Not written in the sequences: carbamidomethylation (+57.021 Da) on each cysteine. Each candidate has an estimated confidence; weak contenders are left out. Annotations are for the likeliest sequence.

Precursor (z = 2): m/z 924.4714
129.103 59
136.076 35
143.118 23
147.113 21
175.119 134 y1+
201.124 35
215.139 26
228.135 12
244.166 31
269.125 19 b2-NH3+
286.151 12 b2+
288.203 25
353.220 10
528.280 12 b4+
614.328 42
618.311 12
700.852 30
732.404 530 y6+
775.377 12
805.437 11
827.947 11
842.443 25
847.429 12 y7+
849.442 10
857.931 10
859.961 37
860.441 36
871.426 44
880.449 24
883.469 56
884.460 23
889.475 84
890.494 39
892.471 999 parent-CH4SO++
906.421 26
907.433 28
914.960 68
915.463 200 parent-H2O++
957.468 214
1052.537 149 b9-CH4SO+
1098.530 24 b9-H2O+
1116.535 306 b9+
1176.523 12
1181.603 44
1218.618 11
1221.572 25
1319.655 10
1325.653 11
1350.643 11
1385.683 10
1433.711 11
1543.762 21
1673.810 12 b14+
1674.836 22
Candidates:
1. ERLQ[Deamidated]VVQM[Oxidation]DPAFLER (90%)
2. ERLQVVQ[Deamidated]M[Oxidation]DPAFLER (5%)
Positional isomers that this scan does not fully resolve.
Modifications: deamidation on Q4 and oxidation on M8
Error: +1.9 ppm
Backbone bonds with an ion: 5 of 14
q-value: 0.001
Precursor neutral mass: 1846.928 Da
Order taken from the database: E1-R2, L3-Q4, V5-M8, P10-E14

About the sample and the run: The sample was digested using trypsin. Instrument and fragmentation method: Q Exactive, HCD.